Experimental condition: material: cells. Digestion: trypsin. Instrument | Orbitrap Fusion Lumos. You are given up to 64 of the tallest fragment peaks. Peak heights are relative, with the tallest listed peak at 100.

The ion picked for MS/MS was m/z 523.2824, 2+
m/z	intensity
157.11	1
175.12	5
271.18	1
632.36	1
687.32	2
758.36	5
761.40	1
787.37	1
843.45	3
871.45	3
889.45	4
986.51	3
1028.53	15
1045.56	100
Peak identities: y1 +R 175.12; y6 632.36; y7 +E 761.40; y8 +Q 889.45; b6 687.32; b7 +A 758.36; b8 +L 871.45; y1-H2O 157.11; y2-NH3 271.18; a8 843.45; precursor 1045.56
ID: RQEAMAALR (0.99)
Intensity explained: 87%
Bonds covered: 6 of 8
Neutral mass: 1044.550 Da